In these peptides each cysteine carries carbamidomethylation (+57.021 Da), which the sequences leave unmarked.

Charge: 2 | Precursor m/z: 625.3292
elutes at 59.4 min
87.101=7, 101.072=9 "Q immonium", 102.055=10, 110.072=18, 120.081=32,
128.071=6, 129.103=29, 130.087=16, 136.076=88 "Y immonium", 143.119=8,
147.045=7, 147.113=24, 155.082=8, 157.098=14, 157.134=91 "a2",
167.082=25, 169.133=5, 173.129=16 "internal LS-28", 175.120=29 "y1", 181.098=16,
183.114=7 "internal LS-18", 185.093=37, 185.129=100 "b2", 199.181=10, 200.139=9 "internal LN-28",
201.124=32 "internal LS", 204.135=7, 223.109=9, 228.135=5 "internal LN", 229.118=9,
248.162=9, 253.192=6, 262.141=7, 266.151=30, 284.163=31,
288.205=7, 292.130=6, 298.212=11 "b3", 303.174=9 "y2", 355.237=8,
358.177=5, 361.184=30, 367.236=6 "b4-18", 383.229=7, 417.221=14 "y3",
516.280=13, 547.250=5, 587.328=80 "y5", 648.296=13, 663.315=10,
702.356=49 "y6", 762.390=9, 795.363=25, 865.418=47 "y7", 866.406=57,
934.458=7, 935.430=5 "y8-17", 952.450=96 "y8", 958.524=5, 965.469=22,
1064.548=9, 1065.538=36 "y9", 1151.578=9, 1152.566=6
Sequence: ALLSYDGLNQR
Est. probability: 99%
Modifications: none
Monoisotopic mass: 1248.6463 Da
Intensity explained: 54%
Taxon: Homo sapiens
Observed mass: 1248.644 Da
Stretches of unproven order: A1-L2, G7-L8

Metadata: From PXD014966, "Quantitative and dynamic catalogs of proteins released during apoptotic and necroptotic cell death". Sample organism: Homo sapiens. The sample: time: 3 h; method: label-free. The digestion used trypsin. The fragmentation method was HCD.